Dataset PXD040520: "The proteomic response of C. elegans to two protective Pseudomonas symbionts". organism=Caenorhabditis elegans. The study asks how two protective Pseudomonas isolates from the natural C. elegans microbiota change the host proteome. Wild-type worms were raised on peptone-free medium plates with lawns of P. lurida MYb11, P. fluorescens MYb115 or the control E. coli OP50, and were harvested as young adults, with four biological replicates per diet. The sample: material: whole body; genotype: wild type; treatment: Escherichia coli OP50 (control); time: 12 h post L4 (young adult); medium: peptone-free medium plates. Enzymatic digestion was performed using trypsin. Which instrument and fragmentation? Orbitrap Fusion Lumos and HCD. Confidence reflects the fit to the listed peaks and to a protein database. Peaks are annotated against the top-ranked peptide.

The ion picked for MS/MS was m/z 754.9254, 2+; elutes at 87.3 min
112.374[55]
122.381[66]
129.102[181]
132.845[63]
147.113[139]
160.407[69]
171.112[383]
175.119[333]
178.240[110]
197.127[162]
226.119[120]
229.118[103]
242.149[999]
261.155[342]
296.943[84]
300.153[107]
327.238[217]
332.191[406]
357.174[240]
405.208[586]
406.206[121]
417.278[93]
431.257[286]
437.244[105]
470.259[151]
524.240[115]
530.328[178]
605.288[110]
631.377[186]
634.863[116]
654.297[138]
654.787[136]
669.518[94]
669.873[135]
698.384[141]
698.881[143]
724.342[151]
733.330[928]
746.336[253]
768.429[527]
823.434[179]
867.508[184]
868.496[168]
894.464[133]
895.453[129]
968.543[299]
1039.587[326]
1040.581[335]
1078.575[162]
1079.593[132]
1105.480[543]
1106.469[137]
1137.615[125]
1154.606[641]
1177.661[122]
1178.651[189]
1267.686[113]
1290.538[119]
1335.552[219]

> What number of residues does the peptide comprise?
Residues: 15.

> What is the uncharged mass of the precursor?
1507.836 Da. Working: subtract the proton mass 1.00728 from the m/z, then multiply by 2.

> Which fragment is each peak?
- y1, 147.113
- y2, 261.155
- y3, 332.191
- y4, 431.257
- y5, 530.328
- y6, 631.377
- y7, 768.429
- y8, 867.508
- y9, 968.543
- y10, 1039.587
- y11, 1154.606
- y12, 1267.686
- y13 2+, 669.873
- y14 2+, 698.384
- b2, 171.112
- b3, 242.149
- b5, 470.259
- b11, 1078.575
- b12, 1177.661
- y1-H2O, 129.102
- int LD, 229.118
- int ALD, 300.153
- int GALD, 357.174
- y14 2+ isotope, 698.881

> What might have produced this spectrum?
1) LGALDATVHTVVANK (99%)

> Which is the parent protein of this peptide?
Protein disulfide-isomerase A6 homolog (pdi-6, Q11067), residues 217 to 231.

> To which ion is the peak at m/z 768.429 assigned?
That peak, m/z 768.429, is y7: the last 7 residues (HTVVANK), charge 1+.